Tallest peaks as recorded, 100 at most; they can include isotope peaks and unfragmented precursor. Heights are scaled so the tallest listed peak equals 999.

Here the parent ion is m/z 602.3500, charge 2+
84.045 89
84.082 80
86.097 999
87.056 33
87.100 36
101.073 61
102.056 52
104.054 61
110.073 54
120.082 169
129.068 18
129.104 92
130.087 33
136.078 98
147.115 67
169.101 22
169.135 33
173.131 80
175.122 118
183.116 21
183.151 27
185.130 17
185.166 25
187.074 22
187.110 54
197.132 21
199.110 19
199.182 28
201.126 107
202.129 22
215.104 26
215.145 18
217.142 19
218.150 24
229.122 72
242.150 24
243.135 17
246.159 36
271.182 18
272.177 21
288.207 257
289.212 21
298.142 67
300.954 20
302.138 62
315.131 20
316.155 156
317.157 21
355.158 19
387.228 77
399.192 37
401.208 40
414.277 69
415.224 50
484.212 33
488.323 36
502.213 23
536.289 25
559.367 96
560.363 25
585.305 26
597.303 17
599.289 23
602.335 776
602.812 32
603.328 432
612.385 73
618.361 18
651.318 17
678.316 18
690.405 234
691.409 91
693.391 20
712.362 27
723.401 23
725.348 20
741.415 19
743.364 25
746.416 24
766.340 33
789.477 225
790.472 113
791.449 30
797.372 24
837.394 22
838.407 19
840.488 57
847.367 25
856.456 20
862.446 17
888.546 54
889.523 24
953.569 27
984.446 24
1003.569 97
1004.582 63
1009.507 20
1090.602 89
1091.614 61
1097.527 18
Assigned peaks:
y1 +R 175.122
y2 +L 288.207
y4 +SL 488.323
y5 +A 559.367
y6 +M 690.405
y7 +V 789.477
y8 +V 888.546
y9 +D 1003.569
y10 +S 1090.602
b2 +IS 201.126
b3 +D 316.155
b4 +V 415.224
y2-NH3 271.182
b2-H2O 183.116
b3-H2O 298.142
a2 173.131
a4 387.228
internal DV-CO 187.110
internal DV 215.104
internal SDV 302.138
internal SDVV 401.208
L/I immonium 86.097
M immonium 104.054
L/I immonium 13C 87.100
b2 13C 202.129
y2 13C 289.212
b3 13C 317.157
y6 13C 691.409
y10 13C 1091.614
Assignment: ISDVVMASLLR (confidence 0.99)
Modifications: none
Elemental formula: C52H94N14O16S
Mass error: +13.4 ppm
Bond coverage: 9 of 10
Source protein: Importin subunit beta-1 (KPNB1, Q14974)
Protein positions: 603-613
Cleavage: one end was not made by the enzyme
Order not shown by the fragments: S8-L9

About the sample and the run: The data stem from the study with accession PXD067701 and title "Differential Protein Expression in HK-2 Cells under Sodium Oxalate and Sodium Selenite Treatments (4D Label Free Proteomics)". In terms of species, the sample is from Homo sapiens. Sample details: strain: HK-2; material: cells. Peptides were generated by digestion with trypsin. How were the spectra acquired? On Q Exactive, using HCD.